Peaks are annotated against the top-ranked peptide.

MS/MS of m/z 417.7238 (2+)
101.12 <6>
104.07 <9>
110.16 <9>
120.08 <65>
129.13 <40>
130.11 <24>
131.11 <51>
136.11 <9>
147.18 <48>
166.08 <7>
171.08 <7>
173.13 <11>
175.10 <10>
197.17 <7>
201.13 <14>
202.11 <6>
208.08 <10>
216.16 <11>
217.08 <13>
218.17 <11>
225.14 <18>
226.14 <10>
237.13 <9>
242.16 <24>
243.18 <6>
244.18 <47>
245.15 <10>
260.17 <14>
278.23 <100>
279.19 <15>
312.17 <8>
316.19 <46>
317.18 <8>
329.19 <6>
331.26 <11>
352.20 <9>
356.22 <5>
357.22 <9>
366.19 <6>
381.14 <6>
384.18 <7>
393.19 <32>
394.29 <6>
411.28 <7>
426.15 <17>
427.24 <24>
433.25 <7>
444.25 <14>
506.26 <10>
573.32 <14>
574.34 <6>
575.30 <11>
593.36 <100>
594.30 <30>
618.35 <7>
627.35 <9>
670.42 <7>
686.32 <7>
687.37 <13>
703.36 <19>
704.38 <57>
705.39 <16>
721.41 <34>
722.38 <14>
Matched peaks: 147.18 (y1+ +K), 278.23 (y2+ +M), 393.19 (y3+ +D), 506.26 (y4+ +L), 593.36 (y5+ +S), 721.41 (y6+ +Q), 242.16 (b2+ +IQ), 329.19 (b3+ +S), 129.13 (y1-H2O+), 260.17 (y2-H2O+), 575.30 (y5-H2O+), 703.36 (y6-H2O+), 704.38 (y6-NH3+), 225.14 (b2-NH3+), 312.17 (b3-NH3+), 670.42 (b6-H2O+), 104.07 (immonium M), 394.29 (y3+ iso1), 594.30 (y5+ iso1), 705.39 (y6-NH3+ iso1), 722.38 (y6+ iso1)
Peptide matches:
  IQSLDMK - confident
Mods: none | Elemental formula: C35H63N9O12S | Calculated mass: 833.4317 Da | Precursor mass error: +1.6 ppm | Matched intensity: 50% | Bond coverage: 6 of 6 | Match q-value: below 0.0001 | Protein: LPPG domain containing protein (Nmar_0626, A9A393) | Species: Nitrosopumilus maritimus | Observed mass: 833.433 Da | Residues the ladder does not order: none

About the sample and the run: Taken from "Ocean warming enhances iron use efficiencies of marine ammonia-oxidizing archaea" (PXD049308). Derived from Nitrosopumilus maritimus SCM1. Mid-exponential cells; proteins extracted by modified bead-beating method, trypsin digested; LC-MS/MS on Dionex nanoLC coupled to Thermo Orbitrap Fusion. Sample details: strain: SCM1; material: whole cells; medium: trace metal clean medium with 1 mM ammonia. Peptides were generated by digestion with trypsin. Acquisition was done on Orbitrap Fusion. Low-resolution MS/MS; allow 0.5 m/z on fragment masses.